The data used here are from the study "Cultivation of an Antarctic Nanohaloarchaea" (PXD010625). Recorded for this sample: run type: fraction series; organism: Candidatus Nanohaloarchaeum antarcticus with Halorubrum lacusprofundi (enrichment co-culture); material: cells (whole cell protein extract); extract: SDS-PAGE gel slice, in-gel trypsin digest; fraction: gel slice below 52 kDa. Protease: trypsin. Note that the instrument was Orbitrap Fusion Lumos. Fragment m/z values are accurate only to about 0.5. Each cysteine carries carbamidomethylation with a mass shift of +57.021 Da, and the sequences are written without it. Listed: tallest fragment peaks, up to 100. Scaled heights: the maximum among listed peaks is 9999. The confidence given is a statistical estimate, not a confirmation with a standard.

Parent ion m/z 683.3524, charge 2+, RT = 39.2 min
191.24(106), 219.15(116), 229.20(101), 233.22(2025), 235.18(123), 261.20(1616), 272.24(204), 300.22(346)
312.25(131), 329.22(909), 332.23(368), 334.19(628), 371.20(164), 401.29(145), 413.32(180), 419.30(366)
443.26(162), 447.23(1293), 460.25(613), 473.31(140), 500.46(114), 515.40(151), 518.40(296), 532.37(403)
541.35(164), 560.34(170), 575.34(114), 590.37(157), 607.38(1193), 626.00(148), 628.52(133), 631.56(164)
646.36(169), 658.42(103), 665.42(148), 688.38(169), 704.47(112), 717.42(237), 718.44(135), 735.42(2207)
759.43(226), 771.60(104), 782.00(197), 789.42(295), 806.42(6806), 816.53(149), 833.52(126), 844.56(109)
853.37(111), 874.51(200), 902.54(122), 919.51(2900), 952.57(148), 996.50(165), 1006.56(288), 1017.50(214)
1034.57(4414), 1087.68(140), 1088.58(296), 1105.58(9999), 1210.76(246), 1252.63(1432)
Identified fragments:
- a2, 233.22
- b2, 261.20
- y2, 272.24
- y3, 329.22
- b3, 332.23
- a4, 419.30
- b4, 447.23
- y4, 460.25
- a5, 532.37
- y5, 607.38
- y6-H2O, 717.42
- y6, 735.42
- b7, 759.43
- y7-NH3, 789.42
- y7, 806.42
- y8, 919.51
- y9-NH3, 1017.50
- y9, 1034.57
- y10-NH3, 1088.58
- y10, 1105.58
- y11, 1252.63
Top hit: LFADIAQFMGPR (99%)
Modifications: none
Molecular formula: C63H96N16O16S
Calculated monoisotopic mass: 1364.6911 Da
Intensity explained: 85%
Bond coverage: 10 of 11
Residues the ladder does not order: P11-R12